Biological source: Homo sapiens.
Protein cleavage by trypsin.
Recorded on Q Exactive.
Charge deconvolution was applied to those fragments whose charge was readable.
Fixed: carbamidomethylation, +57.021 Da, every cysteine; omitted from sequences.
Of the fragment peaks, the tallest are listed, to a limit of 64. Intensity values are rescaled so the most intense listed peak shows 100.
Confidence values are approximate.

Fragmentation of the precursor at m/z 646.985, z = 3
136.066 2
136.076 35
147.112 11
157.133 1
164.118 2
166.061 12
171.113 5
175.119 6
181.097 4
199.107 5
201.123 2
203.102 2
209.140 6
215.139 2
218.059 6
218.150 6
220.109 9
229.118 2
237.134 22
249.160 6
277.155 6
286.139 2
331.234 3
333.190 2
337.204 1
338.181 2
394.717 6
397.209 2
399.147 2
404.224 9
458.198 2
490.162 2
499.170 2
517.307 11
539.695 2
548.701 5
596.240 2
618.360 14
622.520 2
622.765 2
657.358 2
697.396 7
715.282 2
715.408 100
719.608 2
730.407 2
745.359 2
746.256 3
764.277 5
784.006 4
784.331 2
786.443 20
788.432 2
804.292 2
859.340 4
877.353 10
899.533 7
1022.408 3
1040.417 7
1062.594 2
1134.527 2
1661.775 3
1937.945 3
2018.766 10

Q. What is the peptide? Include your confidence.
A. GCGEQTMIYLAPTLAASR
Conf.: high

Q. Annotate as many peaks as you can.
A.
- y_7, 715.408
- Y immonium, 136.076
- y_8, 786.443
- y_6, 618.360
- y_5, 517.307
- b_8, 877.353
- y_4, 404.224
- y_9, 899.533
- y_7-H2O, 697.396
- b_9, 1040.417
- internal IY-CO, 249.160
- y_1, 175.119
- b_2, 218.059
- internal IY, 277.155
- internal PT, 199.107
- internal PT-CO, 171.113
- b_7, 764.277
- b_8-H2O, 859.340
- internal PT-H2O, 181.097
- b_9-H2O, 1022.408
- b_7-H2O, 746.256
- y_3, 333.190
- internal TL, 215.139
- y_10, 1062.594

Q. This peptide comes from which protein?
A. Complement C4-A (C4A, P0C0L4), residues 1009 to 1026 (other genes whose proteins hold it: 1).

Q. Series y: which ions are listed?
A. y1, y3, y4, y5, y6, y7, y8, y9 and y10.

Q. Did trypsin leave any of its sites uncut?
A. No, none.

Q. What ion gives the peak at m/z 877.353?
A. m/z 877.353 corresponds to b_8, i.e. the first 8 residues (GCGEQTMI), charge 1+.